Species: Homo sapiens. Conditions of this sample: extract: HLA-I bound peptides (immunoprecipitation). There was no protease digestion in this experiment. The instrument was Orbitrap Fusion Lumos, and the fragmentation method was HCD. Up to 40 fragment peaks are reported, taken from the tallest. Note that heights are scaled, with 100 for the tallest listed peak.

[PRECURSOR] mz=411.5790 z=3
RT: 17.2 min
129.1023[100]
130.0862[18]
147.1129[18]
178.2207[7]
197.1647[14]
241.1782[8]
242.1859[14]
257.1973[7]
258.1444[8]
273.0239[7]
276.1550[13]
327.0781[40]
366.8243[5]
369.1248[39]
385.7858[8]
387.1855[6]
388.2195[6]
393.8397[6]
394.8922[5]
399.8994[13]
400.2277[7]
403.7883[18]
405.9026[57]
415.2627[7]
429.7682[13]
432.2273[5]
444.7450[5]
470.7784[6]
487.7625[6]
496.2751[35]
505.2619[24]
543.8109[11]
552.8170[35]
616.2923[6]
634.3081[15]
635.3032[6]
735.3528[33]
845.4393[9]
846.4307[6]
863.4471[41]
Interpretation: KLKKTETQEK (almost certain)
Chemical formula: C53H97N15O18 | Calculated monoisotopic mass: 1231.7136 Da | Precursor mass error: +1.3 ppm | Cleavages seen: 9 of 9 | Observed mass: 1231.715 Da
Peaks accounted for: 147.1129 is y1, 276.1550 is y2, 505.2619 is y4, 634.3081 is y5, 735.3528 is y6, 863.4471 is y7, 432.2273 is y7++, 496.2751 is y8++, 552.8170 is y9++, 242.1859 is b2, 415.2627 is b7++, 543.8109 is b9++, 129.1023 is y1-H2O, 130.0862 is y1-NH3, 258.1444 is y2-H2O, 387.1855 is y3-NH3, 616.2923 is y5-H2O, 845.4393 is y7-H2O, 487.7625 is y8-NH3++, 241.1782 is b4-NH3++, 470.7784 is b8-NH3++, 405.9026 is precursor-NH3+++, 257.1973 is int(KK)